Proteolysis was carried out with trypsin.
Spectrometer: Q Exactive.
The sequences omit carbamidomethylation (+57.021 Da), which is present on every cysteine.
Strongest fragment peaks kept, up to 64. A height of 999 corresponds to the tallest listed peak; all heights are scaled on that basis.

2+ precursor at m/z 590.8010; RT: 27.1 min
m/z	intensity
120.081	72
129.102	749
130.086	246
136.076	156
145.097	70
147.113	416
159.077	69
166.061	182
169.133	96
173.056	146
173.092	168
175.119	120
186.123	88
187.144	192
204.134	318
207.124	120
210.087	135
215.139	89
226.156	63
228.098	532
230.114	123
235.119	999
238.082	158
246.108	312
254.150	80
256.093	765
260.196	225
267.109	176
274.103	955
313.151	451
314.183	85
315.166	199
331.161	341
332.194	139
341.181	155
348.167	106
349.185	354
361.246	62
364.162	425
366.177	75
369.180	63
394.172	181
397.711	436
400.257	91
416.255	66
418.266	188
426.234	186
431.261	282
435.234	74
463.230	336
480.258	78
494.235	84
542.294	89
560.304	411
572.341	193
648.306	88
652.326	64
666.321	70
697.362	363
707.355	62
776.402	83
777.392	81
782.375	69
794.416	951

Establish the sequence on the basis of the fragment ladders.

Precursor at m/z 590.8010 and 2+, hence neutral mass 1179.587 Da.

y ions, from the C-terminus, starting at water plus a proton (19.018):
y1 147.113: +128.095 = K
y2 204.134: +57.021 = G
y3 332.194: +128.060 = Q
y4 431.261: +99.067 = V
y5 560.304: +129.043 = E
y6 697.362: +137.058 = H
y7 794.416: +97.054 = P
From the last y ion up to MH+: 386.18 = an unread stretch

b series, reading in from the N-terminus, initial value a proton (1.007):
b2 173.056: +172.049 = a gap (could be D + G, in either order)
b3 274.103: +101.047 = T

From b 274.103, y 794.416 and the neutral mass: 113.08 = L/I

What the steps support is [gap 172.049]TLPHEVQGK; they leave the rest open. L = Leu or Ile.

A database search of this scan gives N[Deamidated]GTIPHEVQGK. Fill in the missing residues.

The gap of 172.049 is N[Deamidated]G, calculated 172.048.
Peptide mass: 1179.588 Da (calculated).

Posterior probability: 99%
Fragment annotation: 147.113 y1 | 204.134 y2 | 332.194 y3 | 431.261 y4 | 560.304 y5 | 697.362 y6 | 349.185 y6^2 | 794.416 y7 | 397.711 y7^2 | 173.056 b2 | 274.103 b3 | 129.102 y1-H2O | 130.086 y1-NH3 | 186.123 y2-H2O | 314.183 y3-H2O | 315.166 y3-NH3 | 542.294 y5-H2O | 776.402 y7-H2O | 777.392 y7-NH3 | 256.093 b3-H2O | 369.180 b4-H2O | 246.108 a3 | 159.077 int(GT) | 187.144 int(TI-CO) | 207.124 int(PH-CO) | 215.139 int(TI) | 235.119 int(PH) | 267.109 int(HE) | 348.167 int(HEV-H2O) | 364.162 int(PHE) | 366.177 int(HEV) | 463.230 int(PHEV) | 494.235 int(HEVQ) | 648.306 int(PHEVQG)